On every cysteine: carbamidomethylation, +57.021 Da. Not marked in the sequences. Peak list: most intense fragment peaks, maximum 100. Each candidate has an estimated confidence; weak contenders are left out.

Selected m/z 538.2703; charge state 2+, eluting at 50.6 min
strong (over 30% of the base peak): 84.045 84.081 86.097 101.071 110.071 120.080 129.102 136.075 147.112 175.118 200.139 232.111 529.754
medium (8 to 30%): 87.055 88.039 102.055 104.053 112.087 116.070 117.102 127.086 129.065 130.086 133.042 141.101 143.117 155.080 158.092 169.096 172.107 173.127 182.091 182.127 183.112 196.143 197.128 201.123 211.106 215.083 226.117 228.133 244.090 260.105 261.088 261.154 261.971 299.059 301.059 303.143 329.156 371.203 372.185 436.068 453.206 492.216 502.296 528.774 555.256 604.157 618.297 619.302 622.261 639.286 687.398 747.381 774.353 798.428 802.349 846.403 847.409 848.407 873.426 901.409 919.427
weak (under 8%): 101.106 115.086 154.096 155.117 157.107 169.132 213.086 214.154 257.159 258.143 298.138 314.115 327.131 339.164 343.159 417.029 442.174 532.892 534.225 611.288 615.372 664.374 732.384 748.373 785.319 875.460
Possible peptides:
1. RGDYFYVR - near certain
Calculated monoisotopic mass: 1074.5247 Da | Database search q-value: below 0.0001 | Observed mass: 1074.526 Da | Order taken from the database: G2-D3
What each peak is:
88.039: imm D
112.087: imm R-NH3
120.080: imm F
136.075: imm Y
157.107: y1-H2O+
158.092: y1-NH3+
175.118: y1+
257.159: y2-NH3+
329.156: b3+
492.216: b4+
529.754: precursor-NH3++
611.288: a5+
622.261: b5-NH3+
639.286: b5+
747.381: y5+
774.353: a6+
785.319: b6-NH3+
802.349: b6+
873.426: a7+
901.409: b7+
919.427: y7+

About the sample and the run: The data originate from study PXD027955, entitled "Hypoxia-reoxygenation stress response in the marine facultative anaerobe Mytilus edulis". The biological material was derived from Mytilus edulis. The sample: material: digestive gland mitochondria; extract: phosphoprotein enrichment; treatment: hypoxia-reoxygenation (10 min anoxia, 15 min reoxygenation). Proteins were proteolysed with trypsin. The peptides were measured on Q Exactive.